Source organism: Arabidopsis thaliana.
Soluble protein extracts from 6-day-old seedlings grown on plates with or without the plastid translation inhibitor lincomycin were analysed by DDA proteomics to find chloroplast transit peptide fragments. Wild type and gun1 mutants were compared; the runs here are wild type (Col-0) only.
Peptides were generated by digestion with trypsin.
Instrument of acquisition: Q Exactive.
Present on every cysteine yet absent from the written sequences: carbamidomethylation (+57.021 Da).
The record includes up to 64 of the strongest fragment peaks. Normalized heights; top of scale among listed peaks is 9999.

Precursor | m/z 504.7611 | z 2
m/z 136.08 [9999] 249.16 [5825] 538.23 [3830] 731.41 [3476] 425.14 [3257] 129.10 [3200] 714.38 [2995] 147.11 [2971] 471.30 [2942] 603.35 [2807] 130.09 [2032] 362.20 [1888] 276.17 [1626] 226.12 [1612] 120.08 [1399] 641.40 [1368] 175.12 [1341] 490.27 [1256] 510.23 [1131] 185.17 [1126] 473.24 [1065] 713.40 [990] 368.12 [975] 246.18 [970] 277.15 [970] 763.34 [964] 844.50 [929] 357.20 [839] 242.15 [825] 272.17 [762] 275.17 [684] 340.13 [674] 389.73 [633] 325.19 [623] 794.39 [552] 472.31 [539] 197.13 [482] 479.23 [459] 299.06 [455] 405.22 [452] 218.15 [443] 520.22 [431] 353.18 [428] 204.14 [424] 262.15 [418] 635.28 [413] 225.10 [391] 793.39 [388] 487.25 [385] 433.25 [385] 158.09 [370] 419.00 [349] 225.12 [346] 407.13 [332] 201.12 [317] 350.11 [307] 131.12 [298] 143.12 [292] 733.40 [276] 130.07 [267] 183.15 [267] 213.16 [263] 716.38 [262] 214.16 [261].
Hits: {"DS[Formyl]HGIPQVK": "45%", "[Formyl]-DSHGIPQVK": "40%", "something unlisted": "15%"}
These differ only in where the modification sits.
Observed mass: 1007.508 Da
Ion assignments for the leading candidate: {"b5": 538.23, "b4": 425.14, "y1-H2O": 129.10, "y1": 147.11, "y4": 471.30, "y1-NH3": 130.09, "y6": 641.40, "a5": 510.23, "b3": 368.12, "y2": 246.18, "b7": 763.34, "a3": 340.13, "y7^2": 389.73, "PQV internal": 325.19, "b5-H2O": 520.22, "b6": 635.28, "b4-H2O": 407.13, "b3-H2O": 350.11}